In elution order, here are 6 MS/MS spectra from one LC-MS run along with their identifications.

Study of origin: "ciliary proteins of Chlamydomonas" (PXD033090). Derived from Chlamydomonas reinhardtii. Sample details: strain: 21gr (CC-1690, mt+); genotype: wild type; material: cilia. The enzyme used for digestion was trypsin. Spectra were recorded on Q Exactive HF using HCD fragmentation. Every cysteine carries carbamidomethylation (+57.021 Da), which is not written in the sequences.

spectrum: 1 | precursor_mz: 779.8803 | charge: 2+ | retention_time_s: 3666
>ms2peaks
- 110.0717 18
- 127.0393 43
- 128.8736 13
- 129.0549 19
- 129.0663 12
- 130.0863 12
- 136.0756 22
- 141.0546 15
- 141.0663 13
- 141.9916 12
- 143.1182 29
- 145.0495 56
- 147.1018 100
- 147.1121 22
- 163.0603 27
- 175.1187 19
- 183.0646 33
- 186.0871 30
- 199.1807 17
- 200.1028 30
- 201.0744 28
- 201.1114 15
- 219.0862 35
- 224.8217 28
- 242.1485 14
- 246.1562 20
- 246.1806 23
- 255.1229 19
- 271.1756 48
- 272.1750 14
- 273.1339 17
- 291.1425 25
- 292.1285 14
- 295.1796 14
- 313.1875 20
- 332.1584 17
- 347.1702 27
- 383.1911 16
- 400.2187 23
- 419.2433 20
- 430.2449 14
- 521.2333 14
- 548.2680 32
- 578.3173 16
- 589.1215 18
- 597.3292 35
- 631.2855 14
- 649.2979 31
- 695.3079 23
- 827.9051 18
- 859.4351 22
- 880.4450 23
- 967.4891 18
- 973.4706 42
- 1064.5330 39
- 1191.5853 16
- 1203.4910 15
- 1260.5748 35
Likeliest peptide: AGGIGTEGGPLGACDVK [0.99]
Calculated mass: 1557.7457 Da
Backbone bonds with an ion: 10 of 16
From protein: UspA domain-containing protein (CHLRE_10g449700v5, A0A2K3DB40)
Stretches of unproven order: A1-G2, G5-E7, P10-L11, C14-D15
Identified fragments:
  147.1121 y(1)
  246.1806 y(2)
  521.2333 y(4)
  649.2979 y(6)
  859.4351 y(8)
  973.4706 y(10)
  1260.5748 y(13)
  129.0663 b(2)
  186.0871 b(3)
  967.4891 b(12)
  130.0863 y(1)-NH3
  631.2855 y(6)-H2O

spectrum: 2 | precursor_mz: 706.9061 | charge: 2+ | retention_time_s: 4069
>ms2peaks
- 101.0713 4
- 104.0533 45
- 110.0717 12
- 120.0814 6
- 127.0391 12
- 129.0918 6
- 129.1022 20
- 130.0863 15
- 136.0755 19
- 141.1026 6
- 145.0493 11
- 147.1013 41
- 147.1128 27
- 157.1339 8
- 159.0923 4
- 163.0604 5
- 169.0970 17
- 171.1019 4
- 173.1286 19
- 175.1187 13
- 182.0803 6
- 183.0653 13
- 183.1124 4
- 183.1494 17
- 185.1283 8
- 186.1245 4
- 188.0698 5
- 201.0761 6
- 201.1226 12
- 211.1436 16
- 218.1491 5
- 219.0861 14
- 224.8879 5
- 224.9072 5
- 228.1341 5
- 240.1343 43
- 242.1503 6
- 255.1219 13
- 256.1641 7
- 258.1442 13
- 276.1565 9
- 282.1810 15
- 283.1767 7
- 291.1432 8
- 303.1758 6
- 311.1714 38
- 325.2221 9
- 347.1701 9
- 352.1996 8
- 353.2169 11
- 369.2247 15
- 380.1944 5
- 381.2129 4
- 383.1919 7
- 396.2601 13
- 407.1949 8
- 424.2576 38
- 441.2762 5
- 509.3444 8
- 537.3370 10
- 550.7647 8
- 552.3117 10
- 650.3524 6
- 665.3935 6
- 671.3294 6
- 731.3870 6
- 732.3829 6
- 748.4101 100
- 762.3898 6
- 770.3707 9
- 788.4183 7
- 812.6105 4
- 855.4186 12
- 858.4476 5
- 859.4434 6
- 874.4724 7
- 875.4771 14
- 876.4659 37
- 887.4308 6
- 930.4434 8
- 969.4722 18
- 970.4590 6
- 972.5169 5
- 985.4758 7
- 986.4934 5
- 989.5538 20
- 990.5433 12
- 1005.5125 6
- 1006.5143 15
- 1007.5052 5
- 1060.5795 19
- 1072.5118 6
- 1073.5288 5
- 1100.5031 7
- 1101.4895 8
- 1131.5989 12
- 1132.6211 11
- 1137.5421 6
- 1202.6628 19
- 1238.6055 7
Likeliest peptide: LPAAALQPGPQPPR [0.99]
Calculated mass: 1411.7936 Da
Backbone bonds with an ion: 9 of 13
From protein: EF-hand domain-containing protein (CHLRE_16g678350v5, A0A2K3CV82)
Stretches of unproven order: P8-Q11
Identified fragments:
  175.1187 y(1)
  369.2247 y(3)
  748.4101 y(7)
  876.4659 y(8)
  989.5538 y(9)
  1060.5795 y(10)
  1202.6628 y(12)
  650.3524 y(13)++
  211.1436 b(2)
  282.1810 b(3)
  353.2169 b(4)
  424.2576 b(5)
  537.3370 b(6)
  665.3935 b(7)
  352.1996 y(3)-NH3
  731.3870 y(7)-NH3
  859.4434 y(8)-NH3
  972.5169 y(9)-NH3
  183.1494 a(2)
  325.2221 a(4)
  396.2601 a(5)
  509.3444 a(6)
  240.1343 int. PAA
  256.1641 int. AAL
  311.1714 int. PAAA
  380.1944 int. QPGP
  552.3117 int. PAAALQ
  101.0713 immonium Q

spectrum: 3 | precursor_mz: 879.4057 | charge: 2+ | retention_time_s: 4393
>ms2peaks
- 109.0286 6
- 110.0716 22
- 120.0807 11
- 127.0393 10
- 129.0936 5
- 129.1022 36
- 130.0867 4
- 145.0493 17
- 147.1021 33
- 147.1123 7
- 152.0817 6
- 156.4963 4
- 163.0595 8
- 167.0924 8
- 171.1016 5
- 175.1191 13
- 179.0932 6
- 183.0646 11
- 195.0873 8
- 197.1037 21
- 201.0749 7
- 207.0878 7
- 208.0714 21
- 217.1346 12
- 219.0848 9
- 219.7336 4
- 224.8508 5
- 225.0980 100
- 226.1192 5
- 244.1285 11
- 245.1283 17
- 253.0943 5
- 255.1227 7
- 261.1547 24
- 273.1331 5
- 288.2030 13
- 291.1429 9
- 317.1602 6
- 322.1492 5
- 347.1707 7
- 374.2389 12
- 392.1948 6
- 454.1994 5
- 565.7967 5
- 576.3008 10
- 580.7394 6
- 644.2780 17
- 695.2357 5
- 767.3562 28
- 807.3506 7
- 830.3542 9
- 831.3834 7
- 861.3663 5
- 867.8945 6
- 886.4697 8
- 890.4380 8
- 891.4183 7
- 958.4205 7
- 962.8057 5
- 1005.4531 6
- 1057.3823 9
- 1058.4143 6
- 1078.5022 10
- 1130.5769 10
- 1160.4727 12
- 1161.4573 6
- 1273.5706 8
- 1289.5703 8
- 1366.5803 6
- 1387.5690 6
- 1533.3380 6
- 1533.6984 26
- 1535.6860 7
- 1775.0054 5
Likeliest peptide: SHPFFHDWQSDLNK [0.99]
Calculated mass: 1756.7958 Da
Backbone bonds with an ion: 9 of 13
From protein: Cilia- and flagella-associated protein 69 ARM repeats domain-containing protein (CHLRE_03g168200v5, A0A2K3DWV9)
Stretches of unproven order: S1-H2, F5-H6, W8-Q9, S10-D11
Identified fragments:
  147.1123 y(1)
  261.1547 y(2)
  374.2389 y(3)
  576.3008 y(5)
  890.4380 y(7)
  1005.4531 y(8)
  1289.5703 y(10)
  1533.6984 y(12)
  767.3562 y(12)++
  225.0980 b(2)
  322.1492 b(3)
  129.1022 y(1)-H2O
  130.0867 y(1)-NH3
  244.1285 y(2)-NH3
  207.0878 b(2)-H2O
  1366.5803 b(11)-H2O
  197.1037 a(2)
  392.1948 int. PFF
  644.2780 int. PFFHD
  830.3542 int. PFFHDW
  110.0716 immonium H
  120.0807 immonium F

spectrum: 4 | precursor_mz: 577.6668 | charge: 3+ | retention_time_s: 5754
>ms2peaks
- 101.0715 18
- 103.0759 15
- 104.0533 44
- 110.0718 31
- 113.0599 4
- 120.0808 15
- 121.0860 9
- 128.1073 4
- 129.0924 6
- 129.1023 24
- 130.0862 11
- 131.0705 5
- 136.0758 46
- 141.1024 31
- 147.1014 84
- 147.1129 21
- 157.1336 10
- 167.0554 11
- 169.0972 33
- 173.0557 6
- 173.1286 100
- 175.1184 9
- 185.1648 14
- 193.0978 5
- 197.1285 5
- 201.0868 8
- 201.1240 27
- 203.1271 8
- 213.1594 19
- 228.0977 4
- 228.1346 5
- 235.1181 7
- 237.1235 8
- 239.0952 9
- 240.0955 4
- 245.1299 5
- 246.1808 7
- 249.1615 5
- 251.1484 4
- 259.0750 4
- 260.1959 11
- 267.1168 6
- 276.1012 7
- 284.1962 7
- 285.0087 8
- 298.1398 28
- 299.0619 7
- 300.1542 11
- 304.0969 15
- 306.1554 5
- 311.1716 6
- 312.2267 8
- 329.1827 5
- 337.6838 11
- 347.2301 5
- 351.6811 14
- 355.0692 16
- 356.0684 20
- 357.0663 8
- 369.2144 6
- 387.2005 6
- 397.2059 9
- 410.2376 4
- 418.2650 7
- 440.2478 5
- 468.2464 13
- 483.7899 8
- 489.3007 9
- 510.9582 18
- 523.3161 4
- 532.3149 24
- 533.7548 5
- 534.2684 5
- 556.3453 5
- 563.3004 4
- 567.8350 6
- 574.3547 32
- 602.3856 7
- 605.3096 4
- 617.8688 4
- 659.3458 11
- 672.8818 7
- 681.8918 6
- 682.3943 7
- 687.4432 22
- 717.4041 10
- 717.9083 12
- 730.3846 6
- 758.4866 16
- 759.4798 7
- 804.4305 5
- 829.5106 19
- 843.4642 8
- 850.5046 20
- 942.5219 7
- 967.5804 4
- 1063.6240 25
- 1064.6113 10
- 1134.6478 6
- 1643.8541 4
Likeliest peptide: TVPAEVAPHAGVLTQLK [0.99]
Calculated mass: 1729.9727 Da
Backbone bonds with an ion: 12 of 16
From protein: Uncharacterized protein (CHLRE_03g205697v5, A0A2K3DZT4)
Stretches of unproven order: T1-V2, E5-V6, G11-V12, T14-Q15
Identified fragments:
  147.1129 y(1)
  260.1959 y(2)
  489.3007 y(4)
  602.3856 y(5)
  758.4866 y(7)
  829.5106 y(8)
  483.7899 y(9)++
  1063.6240 y(10)
  532.3149 y(10)++
  1134.6478 y(11)
  567.8350 y(11)++
  681.8918 y(13)++
  717.4041 y(14)++
  510.9582 y(15)+++
  201.1240 b(2)
  369.2144 b(4)
  129.1023 y(1)-H2O
  130.0862 y(1)-NH3
  523.3161 y(10)-H2O++
  672.8818 y(13)-H2O++
  173.1286 a(2)
  228.1346 int. AGV
  298.1398 int. PAE
  300.1542 int. AEV
  306.1554 int. APH
  397.2059 int. VPAE
  468.2464 int. PAEVA
  101.0715 immonium Q
  110.0718 immonium H
  682.3943 y(13)++ iso1
  717.9083 y(14)++ iso1

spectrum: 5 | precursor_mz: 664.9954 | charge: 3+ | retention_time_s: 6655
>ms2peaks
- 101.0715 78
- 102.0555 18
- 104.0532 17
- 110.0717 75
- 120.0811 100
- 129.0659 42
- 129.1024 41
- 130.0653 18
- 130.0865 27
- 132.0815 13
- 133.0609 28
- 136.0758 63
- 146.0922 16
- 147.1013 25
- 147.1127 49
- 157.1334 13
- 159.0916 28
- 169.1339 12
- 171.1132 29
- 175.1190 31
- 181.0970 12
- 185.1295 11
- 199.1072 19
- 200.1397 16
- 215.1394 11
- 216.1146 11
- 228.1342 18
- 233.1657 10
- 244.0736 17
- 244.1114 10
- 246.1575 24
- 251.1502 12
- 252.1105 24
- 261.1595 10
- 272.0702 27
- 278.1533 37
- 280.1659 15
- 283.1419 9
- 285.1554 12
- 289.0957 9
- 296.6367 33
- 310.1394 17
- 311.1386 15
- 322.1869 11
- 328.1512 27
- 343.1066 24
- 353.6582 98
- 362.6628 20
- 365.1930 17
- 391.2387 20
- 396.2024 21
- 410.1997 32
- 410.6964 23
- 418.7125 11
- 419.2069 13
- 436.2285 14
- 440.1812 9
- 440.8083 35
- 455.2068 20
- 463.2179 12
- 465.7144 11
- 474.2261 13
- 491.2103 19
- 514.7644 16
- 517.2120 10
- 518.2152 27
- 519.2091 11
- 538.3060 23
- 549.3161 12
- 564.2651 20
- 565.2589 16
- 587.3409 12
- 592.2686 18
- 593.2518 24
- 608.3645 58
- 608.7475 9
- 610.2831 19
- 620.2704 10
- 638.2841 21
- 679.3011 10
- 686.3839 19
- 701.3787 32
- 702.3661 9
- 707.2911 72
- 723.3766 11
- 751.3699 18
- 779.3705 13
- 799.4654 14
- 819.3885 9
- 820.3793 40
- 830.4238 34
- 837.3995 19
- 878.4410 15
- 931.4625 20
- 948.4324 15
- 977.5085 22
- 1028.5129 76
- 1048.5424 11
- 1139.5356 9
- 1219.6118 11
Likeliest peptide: QCALHNLQPTEYFLMK [0.99]
Calculated mass: 1991.9597 Da
Backbone bonds with an ion: 12 of 15
From protein: AAA+ ATPase domain-containing protein (CHLRE_16g685450v5, A0A2K3CUR8)
Stretches of unproven order: Q1-C2, A3-H5
Identified fragments:
  147.1127 y(1)
  278.1533 y(2)
  391.2387 y(3)
  538.3060 y(4)
  701.3787 y(5)
  830.4238 y(6)
  931.4625 y(7)
  1028.5129 y(8)
  514.7644 y(8)++
  289.0957 b(2)
  610.2831 b(5)
  362.6628 b(6)++
  837.3995 b(7)
  419.2069 b(7)++
  129.1024 y(1)-H2O
  130.0865 y(1)-NH3
  1139.5356 y(9)-NH3
  272.0702 b(2)-NH3
  343.1066 b(3)-NH3
  455.2068 b(4)-H2O
  592.2686 b(5)-H2O
  593.2518 b(5)-NH3
  296.6367 b(5)-H2O++
  707.2911 b(6)-NH3
  353.6582 b(6)-H2O++
  819.3885 b(7)-H2O
  820.3793 b(7)-NH3
  410.1997 b(7)-H2O++
  410.6964 b(7)-NH3++
  948.4324 b(8)-NH3
  474.2261 b(8)-H2O++
  638.2841 b(11)-NH3++
  101.0715 a(1)
  157.1334 int. AL-CO
  171.1132 int. PT-CO
  181.0970 int. PT-H2O
  185.1295 int. AL
  199.1072 int. PT
  200.1397 int. NL-CO
  228.1342 int. NL
  233.1657 int. FL-CO
  251.1502 int. LH
  252.1105 int. HN
  261.1595 int. FL
  310.1394 int. PTE-H2O
  311.1386 int. YF
  322.1869 int. ALH
  328.1512 int. PTE
  365.1930 int. LHN
  436.2285 int. ALHN
  440.1812 int. EYF
  751.3699 int. PTEYFL
  102.0555 immonium E
  104.0532 immonium M
  110.0717 immonium H
  120.0811 immonium F
  136.0758 immonium Y

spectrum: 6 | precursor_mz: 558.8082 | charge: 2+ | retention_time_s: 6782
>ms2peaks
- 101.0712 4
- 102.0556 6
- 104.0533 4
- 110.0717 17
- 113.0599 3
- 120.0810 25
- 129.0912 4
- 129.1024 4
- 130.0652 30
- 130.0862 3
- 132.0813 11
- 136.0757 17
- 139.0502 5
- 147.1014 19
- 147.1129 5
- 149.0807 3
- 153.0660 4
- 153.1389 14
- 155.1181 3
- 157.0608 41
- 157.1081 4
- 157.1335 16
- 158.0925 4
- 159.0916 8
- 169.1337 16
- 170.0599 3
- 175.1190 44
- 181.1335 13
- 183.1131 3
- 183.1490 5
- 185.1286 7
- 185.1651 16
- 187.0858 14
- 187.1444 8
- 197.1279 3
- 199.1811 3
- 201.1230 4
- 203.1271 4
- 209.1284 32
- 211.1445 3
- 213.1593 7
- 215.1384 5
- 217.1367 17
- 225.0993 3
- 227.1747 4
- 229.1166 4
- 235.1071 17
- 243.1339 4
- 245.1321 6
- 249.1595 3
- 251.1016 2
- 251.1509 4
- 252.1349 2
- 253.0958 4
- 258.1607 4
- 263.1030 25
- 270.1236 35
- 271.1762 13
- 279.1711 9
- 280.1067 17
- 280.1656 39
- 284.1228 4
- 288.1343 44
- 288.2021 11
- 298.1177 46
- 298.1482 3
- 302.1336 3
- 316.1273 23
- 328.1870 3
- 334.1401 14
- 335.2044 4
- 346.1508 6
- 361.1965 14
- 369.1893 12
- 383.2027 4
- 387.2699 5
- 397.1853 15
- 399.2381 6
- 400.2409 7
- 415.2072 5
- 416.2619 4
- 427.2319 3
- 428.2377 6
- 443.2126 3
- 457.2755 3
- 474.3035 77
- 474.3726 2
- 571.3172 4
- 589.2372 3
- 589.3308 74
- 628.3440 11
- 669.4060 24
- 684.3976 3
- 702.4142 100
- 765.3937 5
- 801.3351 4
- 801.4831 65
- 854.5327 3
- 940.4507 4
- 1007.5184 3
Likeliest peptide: EWVLDSVIR [0.99]
Calculated mass: 1115.5975 Da
Backbone bonds with an ion: 7 of 8
From protein: Intraflagellar transport protein 122 homolog (IFT122, H9CTG6)
Stretches of unproven order: E1-W2
Identified fragments:
  175.1190 y(1)
  288.2021 y(2)
  387.2699 y(3)
  474.3035 y(4)
  589.3308 y(5)
  702.4142 y(6)
  801.4831 y(7)
  316.1273 b(2)
  157.1081 y(1)-H2O
  158.0925 y(1)-NH3
  271.1762 y(2)-NH3
  457.2755 y(4)-NH3
  571.3172 y(5)-H2O
  684.3976 y(6)-H2O
  298.1177 b(2)-H2O
  397.1853 b(3)-H2O
  102.0556 a(1)
  288.1343 a(2)
  185.1651 int. VL-CO
  201.1230 int. LD-CO
  213.1593 int. VL
  229.1166 int. LD
  284.1228 int. DSV-H2O
  302.1336 int. DSV
  328.1870 int. VLD
  399.2381 int. WVL
  159.0916 immonium W